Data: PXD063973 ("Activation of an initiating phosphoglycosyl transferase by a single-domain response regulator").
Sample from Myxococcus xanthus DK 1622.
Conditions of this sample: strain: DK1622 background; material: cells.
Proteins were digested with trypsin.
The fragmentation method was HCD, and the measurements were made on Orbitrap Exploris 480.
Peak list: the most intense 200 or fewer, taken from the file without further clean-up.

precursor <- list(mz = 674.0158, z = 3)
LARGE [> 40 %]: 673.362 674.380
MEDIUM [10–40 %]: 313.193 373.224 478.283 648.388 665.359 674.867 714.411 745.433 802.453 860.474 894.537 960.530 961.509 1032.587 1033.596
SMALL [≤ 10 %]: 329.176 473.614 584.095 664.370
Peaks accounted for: 478.283 (y4); 648.388 (y6); 745.433 (y7); 373.224 (y7++); 802.453 (y8); 960.530 (y10)
Match: TFPAEAVC(cam)LATGGPGIVFGR
Est. probability: 90%
Modified residues: carbamidomethylation on C8
Elemental formula: C91H142N24O26S
Monoisotopic mass: 2019.0248 Da
Intensity explained: 20%
Bonds covered: 5 of 19
From protein: succinate dehydrogenase (sdhA, Q1D6J1)
Protein positions: 188-207
Species: Myxococcus xanthus
Order not fixed by the main ion series: T1-A10, T11-G12, G15-I16, V17-R20